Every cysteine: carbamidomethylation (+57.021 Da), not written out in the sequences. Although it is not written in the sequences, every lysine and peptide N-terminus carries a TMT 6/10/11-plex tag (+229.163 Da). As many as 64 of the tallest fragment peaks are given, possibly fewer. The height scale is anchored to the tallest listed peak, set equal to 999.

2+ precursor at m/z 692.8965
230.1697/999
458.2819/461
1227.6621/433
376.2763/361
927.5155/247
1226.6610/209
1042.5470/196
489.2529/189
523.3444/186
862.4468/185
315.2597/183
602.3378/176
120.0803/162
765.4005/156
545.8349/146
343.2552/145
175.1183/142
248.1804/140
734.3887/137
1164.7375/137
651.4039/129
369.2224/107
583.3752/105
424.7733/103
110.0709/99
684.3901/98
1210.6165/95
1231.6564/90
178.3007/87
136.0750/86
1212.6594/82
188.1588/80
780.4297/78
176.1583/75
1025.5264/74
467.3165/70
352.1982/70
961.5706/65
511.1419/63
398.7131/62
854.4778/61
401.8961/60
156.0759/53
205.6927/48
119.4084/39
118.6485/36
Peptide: IDFEQFK
Assignment confidence: 99%
Modifications: only the fixed ones
Monoisotopic mass: 1383.7804 Da
Mass error: -1.4 ppm
Cleavages seen: 5 of 6
Precursor neutral mass: 1383.778 Da
Assigned peaks: 230.1697 is cleaved tag | 458.2819 is b(2) | 376.2763 is y(1) | 927.5155 is y(5) | 1042.5470 is y(6) | 523.3444 is y(2) | 862.4468 is b(5) | 315.2597 is a(1) | 120.0803 is imm F | 343.2552 is b(1) | 734.3887 is b(4) | 651.4039 is y(3) | 684.3901 is parent-17^2

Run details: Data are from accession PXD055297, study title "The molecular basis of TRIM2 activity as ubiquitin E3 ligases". The study covers Homo sapiens and Mus musculus. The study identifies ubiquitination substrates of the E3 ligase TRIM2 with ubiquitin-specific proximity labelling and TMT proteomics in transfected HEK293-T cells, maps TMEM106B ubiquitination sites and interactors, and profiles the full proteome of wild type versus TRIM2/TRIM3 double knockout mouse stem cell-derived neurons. Conditions of this sample: method: TMT isobaric labelling, high pH reversed-phase fractionation, nanoLC-MS/MS DDA; fraction: fraction 3. Enzymatic digestion was performed using trypsin. MS/MS fragmentation: HCD.